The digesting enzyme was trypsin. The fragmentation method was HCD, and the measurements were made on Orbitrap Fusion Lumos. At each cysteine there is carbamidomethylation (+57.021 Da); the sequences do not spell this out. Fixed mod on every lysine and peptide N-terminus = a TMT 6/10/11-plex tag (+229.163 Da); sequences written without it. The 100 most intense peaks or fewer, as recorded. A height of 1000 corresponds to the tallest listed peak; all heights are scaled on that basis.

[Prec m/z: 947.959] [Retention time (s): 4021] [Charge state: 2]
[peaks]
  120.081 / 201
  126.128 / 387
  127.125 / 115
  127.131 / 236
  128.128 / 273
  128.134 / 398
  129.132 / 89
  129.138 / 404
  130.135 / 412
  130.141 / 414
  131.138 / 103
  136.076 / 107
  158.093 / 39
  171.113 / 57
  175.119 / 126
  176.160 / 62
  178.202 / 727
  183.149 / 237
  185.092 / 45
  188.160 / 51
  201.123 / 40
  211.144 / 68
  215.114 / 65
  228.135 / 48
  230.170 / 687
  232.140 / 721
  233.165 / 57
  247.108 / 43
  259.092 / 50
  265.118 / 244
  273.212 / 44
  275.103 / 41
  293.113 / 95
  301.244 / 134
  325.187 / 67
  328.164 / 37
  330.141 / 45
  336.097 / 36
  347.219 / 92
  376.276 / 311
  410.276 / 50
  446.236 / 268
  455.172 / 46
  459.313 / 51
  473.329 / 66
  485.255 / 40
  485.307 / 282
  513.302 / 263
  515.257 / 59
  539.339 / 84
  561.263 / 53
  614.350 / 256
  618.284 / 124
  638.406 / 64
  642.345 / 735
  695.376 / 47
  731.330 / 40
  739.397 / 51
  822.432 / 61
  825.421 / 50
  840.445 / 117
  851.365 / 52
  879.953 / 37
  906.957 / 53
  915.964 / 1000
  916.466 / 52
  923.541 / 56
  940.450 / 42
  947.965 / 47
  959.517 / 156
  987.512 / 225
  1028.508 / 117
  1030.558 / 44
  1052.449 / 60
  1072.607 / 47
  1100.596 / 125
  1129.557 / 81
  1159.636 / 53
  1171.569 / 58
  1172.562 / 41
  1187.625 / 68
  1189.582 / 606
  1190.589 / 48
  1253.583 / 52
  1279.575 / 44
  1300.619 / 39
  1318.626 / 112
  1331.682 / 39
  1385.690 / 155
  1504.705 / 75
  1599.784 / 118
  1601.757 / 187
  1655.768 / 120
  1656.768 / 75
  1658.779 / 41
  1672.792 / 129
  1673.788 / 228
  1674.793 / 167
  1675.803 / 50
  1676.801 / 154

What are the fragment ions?
175.119 → y1
232.140 → y2
446.236 → y4
561.263 → y5
1253.583 → y11
513.302 → b2
642.345 → b3
739.397 → b4
840.445 → b5
987.512 → b6
1100.596 → b7
1187.625 → b8
158.093 → y1-NH3
215.114 → y2-NH3
330.141 → y3-NH3
731.330 → y7-CH4SO
1189.582 → y11-CH4SO
618.284 → y11-H2O++
1318.626 → y12-CH4SO
1504.705 → y13-CH4SO
822.432 → b5-H2O
1385.690 → b10-CH4SO
1599.784 → b12-CH4SO
485.307 → a2
614.350 → a3
959.517 → a6
1072.607 → a7
1159.636 → a8
915.964 → parent-CH4SO++
947.965 → parent++
120.081 → immonium F
230.170 → intact tag
126.128 → reporter ion
127.125 → reporter ion
127.131 → reporter ion
128.128 → reporter ion
128.134 → reporter ion
129.132 → reporter ion
129.138 → reporter ion
130.135 → reporter ion
130.141 → reporter ion
131.138 → reporter ion
916.466 → parent-CH4SO++ 13C
1190.589 → y11-CH4SO 13C

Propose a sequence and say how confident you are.
PWEPTFLSM[Oxidation]DVDGR (highly likely, 90%)

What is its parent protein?
Kynurenine/alpha-aminoadipate aminotransferase, mitochondrial (Aadat, Q9WVM8), residues 241 to 254.

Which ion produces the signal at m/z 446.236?
Ion: y4. m/z: 446.236. Corresponds to the last 4 residues (VDGR), charge 1+.

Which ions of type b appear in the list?
b2, b3, b4, b5, b6, b7 and b8.